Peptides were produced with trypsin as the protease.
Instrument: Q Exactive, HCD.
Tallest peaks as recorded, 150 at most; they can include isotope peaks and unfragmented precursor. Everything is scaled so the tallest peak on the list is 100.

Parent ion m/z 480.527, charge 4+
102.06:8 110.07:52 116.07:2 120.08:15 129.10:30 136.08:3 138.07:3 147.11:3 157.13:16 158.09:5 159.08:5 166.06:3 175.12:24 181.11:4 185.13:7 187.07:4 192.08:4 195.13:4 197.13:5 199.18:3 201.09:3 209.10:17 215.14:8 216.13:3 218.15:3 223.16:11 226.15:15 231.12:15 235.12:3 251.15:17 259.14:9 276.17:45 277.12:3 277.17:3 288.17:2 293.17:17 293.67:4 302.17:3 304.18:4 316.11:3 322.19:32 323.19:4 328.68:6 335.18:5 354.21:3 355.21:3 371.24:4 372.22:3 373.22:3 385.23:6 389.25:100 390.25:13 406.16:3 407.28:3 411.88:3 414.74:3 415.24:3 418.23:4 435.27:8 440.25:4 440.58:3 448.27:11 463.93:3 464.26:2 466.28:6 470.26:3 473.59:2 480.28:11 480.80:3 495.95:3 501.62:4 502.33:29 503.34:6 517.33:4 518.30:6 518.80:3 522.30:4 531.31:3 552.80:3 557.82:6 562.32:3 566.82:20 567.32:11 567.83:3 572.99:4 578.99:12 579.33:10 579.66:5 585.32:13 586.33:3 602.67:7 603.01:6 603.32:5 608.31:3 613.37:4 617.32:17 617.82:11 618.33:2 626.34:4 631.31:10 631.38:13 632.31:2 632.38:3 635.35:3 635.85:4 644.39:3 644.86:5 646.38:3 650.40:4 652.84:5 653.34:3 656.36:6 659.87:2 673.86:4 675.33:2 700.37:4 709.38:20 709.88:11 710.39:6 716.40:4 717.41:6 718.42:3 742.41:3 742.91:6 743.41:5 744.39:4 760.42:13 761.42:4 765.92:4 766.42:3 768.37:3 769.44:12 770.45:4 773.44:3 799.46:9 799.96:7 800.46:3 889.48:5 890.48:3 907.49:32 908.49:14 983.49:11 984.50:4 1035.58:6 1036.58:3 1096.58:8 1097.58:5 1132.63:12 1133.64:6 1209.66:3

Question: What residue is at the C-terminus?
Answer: Residue: arginine (R).

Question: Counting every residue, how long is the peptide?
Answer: It has 16 residues.

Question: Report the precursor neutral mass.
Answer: The expression (m/z − 1.00728) × 4 evaluates to 1918.079 Da.

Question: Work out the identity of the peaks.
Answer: y1+ at 175.12, y2+ at 276.17, y3+ at 389.25, y3++ at 195.13, y4+ at 502.33, y5+ at 631.38, y6+ at 760.42, y7+ at 907.49, y8+ at 1035.58, y8++ at 518.30, y9+ at 1132.63, y9++ at 566.82, y10++ at 635.35, y12++ at 742.91, y13++ at 799.46, y14+++ at 578.99, y15+++ at 602.67, b2+ at 185.13, b3+ at 322.19, b4+ at 435.27, b5+ at 522.30, b6+ at 650.40, b11++ at 644.86, b12++ at 709.38, b13++ at 765.92, y1-NH3+ at 158.09, y2-NH3+ at 259.14, y3-H2O+ at 371.24, y3-NH3+ at 372.22, y5-H2O+ at 613.37, y6-H2O+ at 742.41, y7-H2O+ at 889.48, y9-H2O++ at 557.82, y10-H2O++ at 626.34, b3-H2O+ at 304.18, b7-H2O+ at 769.44, b7-H2O++ at 385.23, b11-H2O++ at 635.85, b12-H2O++ at 700.37, a2+ at 157.13, a4+ at 407.28, internal AH-CO at 181.11, internal LT-H2O at 197.13, internal AH at 209.10, internal LT at 215.14, internal SK at 216.13, internal HL-CO at 223.16, internal PK at 226.15, internal HP at 235.12, internal HL at 251.15, internal FE at 277.12, internal PKF at 373.22, internal FEE at 406.16, internal HLSK at 466.28, internal PKFEE at 631.31, internal PKFEEI at 744.39, imm E at 102.06, imm H at 110.07, imm F at 120.08, y2+ isotope at 277.17, b3+ isotope at 323.19, y3+ isotope at 390.25, y4+ isotope at 503.34, y8++ isotope at 518.80, y9++ isotope at 567.32, y9++ 2nd isotope at 567.83, y14+++ isotope at 579.33, y14+++ 2nd isotope at 579.66, y15+++ isotope at 603.01, internal PKFEE isotope at 632.31, y5+ isotope at 632.38, b12++ isotope at 709.88, b12++ 2nd isotope at 710.39, y12++ isotope at 743.41, y6+ isotope at 761.42, b13++ isotope at 766.42, b7-H2O+ isotope at 770.45, y13++ isotope at 799.96, y13++ 2nd isotope at 800.46, y7-H2O+ isotope at 890.48, y7+ isotope at 908.49, y8+ isotope at 1036.58, y9+ isotope at 1133.64

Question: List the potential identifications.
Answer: LAHLSKHPKFEEILTR, high, 99%

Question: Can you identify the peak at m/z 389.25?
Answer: At m/z 389.25 the ion is y3+, which denotes the last 3 residues (LTR), charge 1+.